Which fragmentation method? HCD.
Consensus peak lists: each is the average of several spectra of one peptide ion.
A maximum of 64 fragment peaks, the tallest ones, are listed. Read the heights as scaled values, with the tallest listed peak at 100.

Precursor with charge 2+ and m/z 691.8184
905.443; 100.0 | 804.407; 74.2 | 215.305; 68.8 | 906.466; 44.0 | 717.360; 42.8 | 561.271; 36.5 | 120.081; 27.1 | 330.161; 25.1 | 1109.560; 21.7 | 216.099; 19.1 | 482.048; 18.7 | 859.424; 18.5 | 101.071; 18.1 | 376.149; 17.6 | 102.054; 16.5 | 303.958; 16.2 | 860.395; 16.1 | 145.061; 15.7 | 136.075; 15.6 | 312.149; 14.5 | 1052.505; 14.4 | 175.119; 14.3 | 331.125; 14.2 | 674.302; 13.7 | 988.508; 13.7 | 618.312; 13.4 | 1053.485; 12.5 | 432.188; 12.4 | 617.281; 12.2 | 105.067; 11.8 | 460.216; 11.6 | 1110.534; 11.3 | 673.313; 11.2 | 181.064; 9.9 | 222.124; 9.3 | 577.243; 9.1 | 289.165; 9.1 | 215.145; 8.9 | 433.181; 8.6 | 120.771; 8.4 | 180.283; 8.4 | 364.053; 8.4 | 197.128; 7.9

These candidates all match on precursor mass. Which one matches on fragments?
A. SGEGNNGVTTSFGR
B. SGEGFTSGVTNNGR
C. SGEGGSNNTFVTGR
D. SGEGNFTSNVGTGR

Candidate B. Series b and y, matched ions: 5 for A, 10 for B, 5 for C and 5 for D.

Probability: 0.99
Peak assignments: Imm-E at 102.054 | Imm-F at 120.081 | b2+ at 145.061 | y1+ at 175.119 | internal TN at 216.099 | b4+ at 331.125 | y4+ at 460.216 | y5+ at 561.271 | y7+ at 717.360 | y8+ at 804.407 | y9+ at 905.443 | y10+ at 1052.505 | y11+ at 1109.560